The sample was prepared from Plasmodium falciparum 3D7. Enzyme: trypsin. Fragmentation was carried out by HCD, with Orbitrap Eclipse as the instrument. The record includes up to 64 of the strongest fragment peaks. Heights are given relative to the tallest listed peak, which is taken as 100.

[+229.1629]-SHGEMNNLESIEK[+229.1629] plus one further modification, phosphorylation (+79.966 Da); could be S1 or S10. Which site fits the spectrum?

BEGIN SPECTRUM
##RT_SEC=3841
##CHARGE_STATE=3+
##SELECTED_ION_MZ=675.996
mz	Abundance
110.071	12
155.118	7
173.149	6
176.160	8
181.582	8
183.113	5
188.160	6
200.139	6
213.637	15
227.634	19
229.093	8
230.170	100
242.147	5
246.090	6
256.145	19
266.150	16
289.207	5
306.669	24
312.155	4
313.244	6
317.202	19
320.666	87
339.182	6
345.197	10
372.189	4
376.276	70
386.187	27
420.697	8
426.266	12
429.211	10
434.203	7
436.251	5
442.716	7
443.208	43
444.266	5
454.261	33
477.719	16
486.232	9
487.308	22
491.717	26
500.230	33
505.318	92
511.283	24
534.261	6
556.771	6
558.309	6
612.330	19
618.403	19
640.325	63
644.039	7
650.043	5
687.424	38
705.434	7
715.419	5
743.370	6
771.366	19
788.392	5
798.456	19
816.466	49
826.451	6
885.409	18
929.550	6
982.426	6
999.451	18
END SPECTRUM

S10 is the site: [+229.1629]-SHGEMNNLES[+79.9663]IEK[+229.1629]. Ion evidence (b4 2+ at 320.666, b6 2+ at 443.208 and b4 at 640.325) fits S10, not S1.

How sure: 99%
Identified fragments: 110.07 [imm. H], 227.63 [b2 2+], 229.09 [internal NN], 230.17 [tag ion], 246.09 [internal MN], 256.15 [b3 2+], 289.21 [a1], 317.20 [b1], 320.67 [b4 2+], 376.28 [y1], 386.19 [b5 2+], 426.27 [a2], 434.20 [b6-H2O 2+], 436.25 [b2-H2O], 443.21 [b6 2+], 454.26 [b2], 487.31 [y2-H2O], 491.72 [b7-NH3 2+], 500.23 [b7 2+], 505.32 [y2], 511.28 [b3], 556.77 [b8 2+], 612.33 [a4], 618.40 [y3], 640.33 [b4], 687.42 [y4-H3PO4], 743.37 [a5], 771.37 [b5], 816.47 [y5-H3PO4], 885.41 [b6], 929.55 [y6-H3PO4], 982.43 [b7-NH3], 999.45 [b7]